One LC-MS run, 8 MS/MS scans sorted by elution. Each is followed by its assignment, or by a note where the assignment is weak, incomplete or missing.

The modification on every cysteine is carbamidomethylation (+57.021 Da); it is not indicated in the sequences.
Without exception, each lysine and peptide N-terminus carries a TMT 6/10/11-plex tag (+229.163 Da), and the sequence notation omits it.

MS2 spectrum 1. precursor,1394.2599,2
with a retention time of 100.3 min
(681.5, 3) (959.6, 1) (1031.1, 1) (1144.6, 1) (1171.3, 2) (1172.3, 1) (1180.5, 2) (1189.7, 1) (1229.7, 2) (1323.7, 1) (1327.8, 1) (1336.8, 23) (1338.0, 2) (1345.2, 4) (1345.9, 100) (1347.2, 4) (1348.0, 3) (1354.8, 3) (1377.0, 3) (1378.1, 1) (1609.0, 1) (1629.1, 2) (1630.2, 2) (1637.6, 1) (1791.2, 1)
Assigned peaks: 959.6 [y7]; 681.5 [b5-H3PO4]; 1229.7 [a9]
Proposed peptide: TPALS[Phospho]PQRPLTTQQPQSGTLK (35%) / T[Phospho]PALSPQRPLTTQQPQSGTLK (10%) / TPALSPQRPLTT[Phospho]QQPQSGTLK (5%) / TPALSPQRPLT[Phospho]TQQPQSGTLK (5%)
Observed mass: 2786.505 Da

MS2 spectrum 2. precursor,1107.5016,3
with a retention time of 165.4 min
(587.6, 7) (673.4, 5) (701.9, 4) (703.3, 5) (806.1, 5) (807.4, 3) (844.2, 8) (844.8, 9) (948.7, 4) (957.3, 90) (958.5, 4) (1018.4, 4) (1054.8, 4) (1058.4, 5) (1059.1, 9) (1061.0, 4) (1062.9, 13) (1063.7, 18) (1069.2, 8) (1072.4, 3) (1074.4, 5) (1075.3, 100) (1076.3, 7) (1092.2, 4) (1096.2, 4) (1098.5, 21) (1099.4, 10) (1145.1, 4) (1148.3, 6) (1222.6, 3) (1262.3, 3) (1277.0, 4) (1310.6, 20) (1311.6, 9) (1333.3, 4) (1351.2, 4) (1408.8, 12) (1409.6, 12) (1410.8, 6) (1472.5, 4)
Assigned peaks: 1222.6 [y10]; 844.2 [y14++]; 957.3 [y16++]; 1062.9 [y18++]; 1310.6 [y22++]; 587.6 [b3]; 1408.8 [b10]; 1351.2 [b21++]; 1098.5 [b17-H2O++ or b8-H3PO4]; 1075.3 [precursor-H3PO4+++]; 1409.6 [b10 isotope]
Proposed peptide: ELDDISLT[Phospho]PDPEPTHEDPNYLMANER (60%) / ELDDIS[Phospho]LTPDPEPTHEDPNYLMANER (30%)
Observed mass: 3319.483 Da

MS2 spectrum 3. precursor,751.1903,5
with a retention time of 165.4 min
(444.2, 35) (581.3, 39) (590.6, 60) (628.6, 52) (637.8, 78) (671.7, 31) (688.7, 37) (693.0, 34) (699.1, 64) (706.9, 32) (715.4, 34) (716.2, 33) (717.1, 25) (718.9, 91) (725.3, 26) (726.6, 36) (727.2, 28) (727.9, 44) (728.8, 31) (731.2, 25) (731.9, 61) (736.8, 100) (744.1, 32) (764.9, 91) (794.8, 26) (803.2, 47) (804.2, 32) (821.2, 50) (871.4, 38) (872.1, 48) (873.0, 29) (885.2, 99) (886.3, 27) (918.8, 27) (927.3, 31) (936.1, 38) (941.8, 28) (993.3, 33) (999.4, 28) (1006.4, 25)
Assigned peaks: 871.4 [y13++]; 936.1 [y14++]; 688.7 [b8++]; 885.2 [b11++]; 941.8 [b12++]; 1006.4 [b13++]; 731.9 [precursor-H3PO4^5]
Proposed peptide: VAEQTFIKDDYLETLSS[Phospho]PKECGLGQR (80%) / VAEQTFIKDDYLETLS[Phospho]SPKECGLGQR (10%)
Protein match: SH3-containing GRB2-like protein 3-interacting protein 1 (Sgip1, Q8VD37) | Protein positions: 382-407 | Observed mass: 3750.915 Da

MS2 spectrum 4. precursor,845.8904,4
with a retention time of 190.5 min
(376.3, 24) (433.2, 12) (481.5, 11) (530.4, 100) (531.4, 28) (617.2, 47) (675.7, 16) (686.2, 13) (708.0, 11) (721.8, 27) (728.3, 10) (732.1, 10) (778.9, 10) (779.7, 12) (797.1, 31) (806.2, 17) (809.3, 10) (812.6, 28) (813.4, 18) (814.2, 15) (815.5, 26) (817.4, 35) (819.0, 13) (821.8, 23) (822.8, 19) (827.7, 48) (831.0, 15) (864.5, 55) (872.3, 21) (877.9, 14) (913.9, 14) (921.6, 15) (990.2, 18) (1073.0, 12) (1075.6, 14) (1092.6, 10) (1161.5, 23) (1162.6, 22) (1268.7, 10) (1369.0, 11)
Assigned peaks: 376.3 [y1]; 433.2 [y2]; 530.4 [y3]; 617.2 [y4]; 721.8 [y11++]; 864.5 [y14++]; 1092.6 [b8]; 827.7 [b13++]; 1161.5 [b9-H3PO4 or b20-H3PO4++]; 821.8 [precursor-H3PO4++++]; 531.4 [y3 isotope]
Proposed peptide: GYSYFTGSS[Phospho]PPLSPSTPSES[Phospho]PTFSPGK (40%) / GYSYFTGSSPPLS[Phospho]PSTPSES[Phospho]PTFSPGK (5%) / GYSYFTGSS[Phospho]PPLSPSTPS[Phospho]ESPTFSPGK (5%) / GYSYFTGSS[Phospho]PPLSPST[Phospho]PSESPTFSPGK (5%)
Observed mass: 3379.532 Da

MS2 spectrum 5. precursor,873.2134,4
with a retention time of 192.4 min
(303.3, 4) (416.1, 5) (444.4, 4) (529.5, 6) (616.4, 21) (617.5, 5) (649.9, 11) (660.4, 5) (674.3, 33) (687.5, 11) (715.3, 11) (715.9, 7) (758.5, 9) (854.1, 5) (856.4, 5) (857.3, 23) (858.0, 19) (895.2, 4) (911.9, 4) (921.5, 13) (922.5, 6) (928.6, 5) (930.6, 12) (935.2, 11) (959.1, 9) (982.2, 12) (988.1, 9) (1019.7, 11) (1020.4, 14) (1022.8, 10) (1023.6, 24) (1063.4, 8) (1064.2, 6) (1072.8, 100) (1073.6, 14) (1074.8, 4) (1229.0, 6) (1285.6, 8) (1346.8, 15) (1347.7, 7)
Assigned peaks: 529.5 [y4]; 616.4 [y5]; 687.5 [y6]; 758.5 [y7]; 921.5 [y8]; 1346.8 [y12]; 674.3 [y12++]; 444.4 [b2]; 895.2 [b14++]; 930.6 [b15++]; 959.1 [b16++]; 1072.8 [b18++]; 617.5 [y5 isotope]; 922.5 [y8 isotope]; 1347.7 [y12 isotope]
Proposed peptide: TLPS[Phospho]PPPEEAHLPLAGQVPSQLYAASLLQR (98%)
Mods: phosphorylation on S4 | Protein match: Protein bassoon (Bsn, O88737) | Protein positions: 2905-2934 | Observed mass: 3488.824 Da

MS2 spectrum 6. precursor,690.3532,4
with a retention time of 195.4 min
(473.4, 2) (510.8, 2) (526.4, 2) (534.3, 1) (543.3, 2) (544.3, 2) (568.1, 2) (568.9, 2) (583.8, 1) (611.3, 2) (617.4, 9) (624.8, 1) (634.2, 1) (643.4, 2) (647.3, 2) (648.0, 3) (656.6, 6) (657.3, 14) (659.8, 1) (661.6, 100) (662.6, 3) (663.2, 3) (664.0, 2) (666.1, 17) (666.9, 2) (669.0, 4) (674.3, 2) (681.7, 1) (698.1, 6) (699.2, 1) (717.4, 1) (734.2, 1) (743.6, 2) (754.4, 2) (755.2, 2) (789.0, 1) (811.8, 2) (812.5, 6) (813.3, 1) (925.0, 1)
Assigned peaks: 698.1 [y9++]; 811.8 [y11++]; 656.6 [b4]; 812.5 [b6-H3PO4]; 617.4 [b9-H2O++ or y13+++]; 666.1 [precursor-H3PO4++++]
Proposed peptide: ELALSS[Phospho]PEDLTQDFEELKR (90%) / ELALS[Phospho]SPEDLTQDFEELKR (5%)
Mods: phosphorylation on S6 | Protein match: Microtubule-associated protein 1A (Map1a, Q9QYR6) | Protein positions: 522-540 | Observed mass: 2757.384 Da

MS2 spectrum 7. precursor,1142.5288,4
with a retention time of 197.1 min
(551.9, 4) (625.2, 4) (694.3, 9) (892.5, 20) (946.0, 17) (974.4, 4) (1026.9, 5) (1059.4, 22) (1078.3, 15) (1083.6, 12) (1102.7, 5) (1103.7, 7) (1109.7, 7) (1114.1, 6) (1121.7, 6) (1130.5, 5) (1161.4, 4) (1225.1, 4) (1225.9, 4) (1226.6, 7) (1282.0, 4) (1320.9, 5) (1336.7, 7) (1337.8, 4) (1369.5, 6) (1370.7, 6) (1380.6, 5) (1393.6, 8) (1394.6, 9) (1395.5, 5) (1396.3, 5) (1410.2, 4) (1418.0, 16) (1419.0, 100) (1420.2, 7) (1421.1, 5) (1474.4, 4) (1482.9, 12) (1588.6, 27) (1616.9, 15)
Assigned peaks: 1380.6 [y11]; 1418.0 [y26++]; 946.0 [y26+++]; 1482.9 [y27++]; 694.3 [b4]; 892.5 [b6]; 1102.7 [b8]; 1336.7 [b10]; 1393.6 [b11]; 1320.9 [y25-H3PO4++]; 1337.8 [b10 isotope]
Proposed peptide: TSEFPTPLFSGPLEPVACGSVISEGSPLTEQEESS[Phospho]PSHDR (45%) / TSEFPTPLFSGPLEPVACGSVISEGS[Phospho]PLTEQEESSPSHDR (15%) / TSEFPTPLFSGPLEPVACGSVISEGSPLTEQEESSPS[Phospho]HDR (10%) / TSEFPTPLFSGPLEPVACGSVISEGSPLTEQEES[Phospho]SPSHDR (10%)
Observed mass: 4566.086 Da

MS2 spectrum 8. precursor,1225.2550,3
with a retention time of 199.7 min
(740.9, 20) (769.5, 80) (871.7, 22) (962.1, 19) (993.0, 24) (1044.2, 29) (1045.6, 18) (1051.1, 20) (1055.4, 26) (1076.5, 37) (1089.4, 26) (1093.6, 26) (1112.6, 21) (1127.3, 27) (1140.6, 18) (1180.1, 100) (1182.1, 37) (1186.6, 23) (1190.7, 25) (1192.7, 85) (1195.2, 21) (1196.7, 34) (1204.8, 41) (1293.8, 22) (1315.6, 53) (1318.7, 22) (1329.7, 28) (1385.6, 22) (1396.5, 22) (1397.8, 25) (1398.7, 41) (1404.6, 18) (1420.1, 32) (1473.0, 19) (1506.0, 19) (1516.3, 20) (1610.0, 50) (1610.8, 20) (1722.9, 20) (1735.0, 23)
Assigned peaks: 871.7 [y8]; 1196.7 [y11]; 769.5 [y14++]; 1180.1 [y21++]; 1089.4 [b7]; 1315.6 [b9]; 1722.9 [b12]; 1610.0 [b26++]; 1398.7 [b10-H3PO4]; 1190.7 [b19-H3PO4++]; 1396.5 [b23-H3PO4++]; 1192.7 [precursor-H3PO4+++]
Proposed peptide: LQCDVEDIIT[Phospho]PEPETSPPFPDLSSQLPPSR (45%) / LQCDVEDIITPEPETS[Phospho]PPFPDLSSQLPPSR (35%) / LQCDVEDIITPEPET[Phospho]SPPFPDLSSQLPPSR (5%)
Protein match: Syntaxin-binding protein 5-like (Stxbp5l, Q5DQR4) | Protein positions: 558-587 | Observed mass: 3672.743 Da

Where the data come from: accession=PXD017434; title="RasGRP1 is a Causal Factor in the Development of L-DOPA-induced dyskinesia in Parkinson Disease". Organism of origin: Mus musculus. The study asks how striatal RasGRP1 contributes to L-DOPA-induced dyskinesia in a 6-hydroxydopamine lesioned mouse model of Parkinson disease. Striatum from wild type and RasGRP1 knockout mice treated with L-DOPA was analysed by TMT-labelled phosphoproteomics, with both genotypes multiplexed in each plex. Sample details: material: striatum; treatment: L-DOPA; extract: phosphopeptide enrichment (Fe-NTA). The protease here was trypsin. Fragment spectra were generated by CID and measured on Orbitrap Fusion. The fragment scans are low resolution (about ±0.5 m/z).